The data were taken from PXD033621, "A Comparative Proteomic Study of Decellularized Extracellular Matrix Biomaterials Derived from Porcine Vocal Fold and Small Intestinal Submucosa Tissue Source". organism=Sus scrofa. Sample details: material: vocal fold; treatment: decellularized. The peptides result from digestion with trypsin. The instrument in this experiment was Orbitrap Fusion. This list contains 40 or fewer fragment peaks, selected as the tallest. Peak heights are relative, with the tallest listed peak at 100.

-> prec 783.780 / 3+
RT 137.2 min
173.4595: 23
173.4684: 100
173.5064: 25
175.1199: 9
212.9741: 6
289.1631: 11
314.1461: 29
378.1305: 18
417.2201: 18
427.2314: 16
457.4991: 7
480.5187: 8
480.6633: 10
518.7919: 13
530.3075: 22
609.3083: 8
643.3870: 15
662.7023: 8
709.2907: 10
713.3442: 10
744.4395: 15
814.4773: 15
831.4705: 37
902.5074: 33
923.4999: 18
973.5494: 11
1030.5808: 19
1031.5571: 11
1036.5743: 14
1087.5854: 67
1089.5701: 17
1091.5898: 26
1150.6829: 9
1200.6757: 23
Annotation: y1 at 175.1199, y2 at 289.1631, y3 at 417.2201, y4 at 530.3075, y5 at 643.3870, y6 at 744.4395, y7 at 831.4705, y8 at 902.5074, y9 at 973.5494, y10 at 1030.5808, y11 at 1087.5854, y12 at 1200.6757, b3 at 314.1461, b4 at 427.2314, b9 at 923.4999, b10 at 1036.5743, b6-NH3 at 609.3083
Candidates, best first:
1. NAQIAQSPILLLGGAASTLLQNR (99%)
PTMs: none
Molecular formula: C102H177N31O32
Calculated mass: 2348.3176 Da
Share of listed intensity explained: 54%
Cleavages seen: 16 of 22
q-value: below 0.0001
Measured neutral mass: 2348.318 Da